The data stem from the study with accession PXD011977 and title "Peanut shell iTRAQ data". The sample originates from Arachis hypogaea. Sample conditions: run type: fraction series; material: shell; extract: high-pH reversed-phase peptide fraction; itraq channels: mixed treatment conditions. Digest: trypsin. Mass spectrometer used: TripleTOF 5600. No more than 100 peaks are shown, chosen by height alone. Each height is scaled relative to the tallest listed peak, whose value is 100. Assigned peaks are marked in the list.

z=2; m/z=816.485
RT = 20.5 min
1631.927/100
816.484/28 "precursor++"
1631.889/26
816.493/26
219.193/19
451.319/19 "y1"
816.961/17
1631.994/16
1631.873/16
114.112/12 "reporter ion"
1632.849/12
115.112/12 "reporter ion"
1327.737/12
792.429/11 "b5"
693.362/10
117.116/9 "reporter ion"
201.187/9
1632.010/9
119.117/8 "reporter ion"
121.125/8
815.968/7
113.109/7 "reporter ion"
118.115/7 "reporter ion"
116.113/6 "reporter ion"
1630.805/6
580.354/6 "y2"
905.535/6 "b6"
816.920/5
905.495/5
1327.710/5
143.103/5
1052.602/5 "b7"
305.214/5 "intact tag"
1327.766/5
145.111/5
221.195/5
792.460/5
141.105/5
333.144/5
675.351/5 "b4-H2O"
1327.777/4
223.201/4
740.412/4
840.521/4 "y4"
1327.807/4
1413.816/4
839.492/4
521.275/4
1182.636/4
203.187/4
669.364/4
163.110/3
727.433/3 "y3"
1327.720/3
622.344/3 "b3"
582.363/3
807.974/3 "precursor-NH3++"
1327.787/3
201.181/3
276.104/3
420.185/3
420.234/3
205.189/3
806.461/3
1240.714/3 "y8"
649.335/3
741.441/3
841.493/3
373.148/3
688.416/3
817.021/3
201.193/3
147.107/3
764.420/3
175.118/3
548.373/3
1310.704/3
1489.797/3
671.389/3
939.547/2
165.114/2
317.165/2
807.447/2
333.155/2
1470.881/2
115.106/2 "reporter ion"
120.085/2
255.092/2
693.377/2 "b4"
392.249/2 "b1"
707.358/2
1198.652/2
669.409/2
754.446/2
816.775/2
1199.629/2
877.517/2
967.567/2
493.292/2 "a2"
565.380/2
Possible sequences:
- [+304.2054]-SETAVLFEK[+304.2054]	good, 90%
Mods: an iTRAQ 8-plex tag on the N-terminus and an iTRAQ 8-plex tag on K9; Molecular formula: C60[13C]14H122N16[15N]2O22; Theoretical neutral mass: 1630.9391 Da; Cleavages seen: 7 of 8